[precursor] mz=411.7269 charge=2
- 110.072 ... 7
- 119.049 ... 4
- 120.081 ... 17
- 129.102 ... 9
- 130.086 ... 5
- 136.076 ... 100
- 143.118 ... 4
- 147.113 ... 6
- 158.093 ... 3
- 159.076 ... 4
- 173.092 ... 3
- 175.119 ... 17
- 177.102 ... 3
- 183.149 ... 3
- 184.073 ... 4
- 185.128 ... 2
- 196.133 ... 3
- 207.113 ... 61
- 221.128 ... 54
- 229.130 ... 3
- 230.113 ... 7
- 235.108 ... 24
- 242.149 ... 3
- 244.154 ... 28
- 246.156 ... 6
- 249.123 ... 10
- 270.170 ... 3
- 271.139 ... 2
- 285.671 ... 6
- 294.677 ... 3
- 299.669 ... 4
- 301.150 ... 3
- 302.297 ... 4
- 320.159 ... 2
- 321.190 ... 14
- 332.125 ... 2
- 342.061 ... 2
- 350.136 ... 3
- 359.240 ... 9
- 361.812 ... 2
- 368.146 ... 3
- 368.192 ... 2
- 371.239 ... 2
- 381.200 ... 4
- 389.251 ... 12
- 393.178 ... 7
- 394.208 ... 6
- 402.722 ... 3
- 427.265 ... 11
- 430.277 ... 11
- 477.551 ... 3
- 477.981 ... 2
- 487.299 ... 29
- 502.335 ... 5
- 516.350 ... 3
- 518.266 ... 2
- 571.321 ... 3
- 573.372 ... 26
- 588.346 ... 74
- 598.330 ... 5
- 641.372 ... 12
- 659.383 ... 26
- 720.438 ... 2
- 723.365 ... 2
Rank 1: YATGAIAR (99%)
Modified residues: none
Calculated mass: 821.4396 Da
Intensity explained: 65%
Cleavages seen: 7 of 7
Species: Phaffia rhodozyma
Neutral mass: 821.439 Da
Stretches of unproven order: none
Interpreted peaks: {"175.12": "y1", "246.16": "y2", "359.24": "y3", "430.28": "y4", "487.30": "y5", "244.15": "y5++", "588.35": "y6", "294.68": "y6++", "659.38": "y7", "235.11": "b2", "393.18": "b4", "158.09": "y1-NH3", "229.13": "y2-NH3", "571.32": "y6-NH3", "285.67": "y6-H2O++", "641.37": "y7-H2O", "321.19": "y7-H2O++", "207.11": "a2", "402.72": "prec-H2O++", "159.08": "TG internal", "173.09": "AT internal", "185.13": "AI internal", "230.11": "ATG internal", "242.15": "GAI internal", "301.15": "ATGA internal", "136.08": "Y immonium"}

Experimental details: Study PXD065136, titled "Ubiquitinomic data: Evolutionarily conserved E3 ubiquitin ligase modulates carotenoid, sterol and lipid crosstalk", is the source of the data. Source organism: Phaffia rhodozyma. Sample details: strain: CBS 6938; genotype: wild type; material: cells; time: 12 h culture; extract: K-ε-GG ubiquitin remnant peptide enrichment. Digestion: trypsin. Acquired on Q Exactive HF-X with HCD.